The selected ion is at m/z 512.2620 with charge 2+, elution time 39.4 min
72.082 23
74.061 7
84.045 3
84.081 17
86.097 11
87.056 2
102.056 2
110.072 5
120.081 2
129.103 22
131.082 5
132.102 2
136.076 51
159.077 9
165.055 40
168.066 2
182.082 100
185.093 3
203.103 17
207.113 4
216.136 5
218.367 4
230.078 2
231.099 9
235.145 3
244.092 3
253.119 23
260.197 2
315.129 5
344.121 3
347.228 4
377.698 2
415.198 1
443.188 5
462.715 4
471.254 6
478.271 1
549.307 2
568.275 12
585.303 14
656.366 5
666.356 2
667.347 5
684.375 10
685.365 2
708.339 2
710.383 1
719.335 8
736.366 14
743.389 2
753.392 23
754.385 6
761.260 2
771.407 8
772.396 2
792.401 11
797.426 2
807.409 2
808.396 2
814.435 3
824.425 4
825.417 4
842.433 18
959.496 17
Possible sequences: {"KLNDNVSAY": "99%"}
Mods: none; Chemical formula: C44H70N12O16; Calculated monoisotopic mass: 1022.5033 Da; Precursor error: +6.0 ppm; Intensity explained: 61%; Bonds covered: 5 of 8; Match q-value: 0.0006; Protein: Target of rapamycin complex 2 subunit MAPKAP1 (MAPKAP1, Q9BPZ7); Location: 222-230; Taxon: Homo sapiens; Precursor neutral mass: 1022.509 Da; Order taken from the database: K1-D4
Matched peaks: 72.082 (imm V), 84.081 (imm K-17), 86.097 (imm L/I), 87.056 (imm N), 131.082 (int SA-28), 136.076 (imm Y), 159.077 (int SA), 182.082 (y1), 230.078 (int ND), 253.119 (y2), 344.121 (int NDN), 443.188 (int NDNV), 471.254 (b4), 568.275 (b5-17), 585.303 (b5), 666.356 (b6-18), 667.347 (b6-17), 684.375 (b6), 753.392 (b7-18), 754.385 (b7-17), 771.407 (b7), 824.425 (b8-18), 825.417 (b8-17), 842.433 (b8)
Probably co-isolated: TENEAMSKI (2+, m/z 511.75): 132.102 (y1), 231.099 (b2), 260.197 (y2), 347.228 (y3), 478.271 (y4), 549.307 (y5), 792.401 (y7)

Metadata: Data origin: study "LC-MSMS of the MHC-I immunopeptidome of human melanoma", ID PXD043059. The analysed material came from Homo sapiens. Conditions of this sample: extract: MHC class I immunoprecipitated peptides. No enzymatic digestion preceded the measurement of these peptides. Mass spectrometer: orbitrap.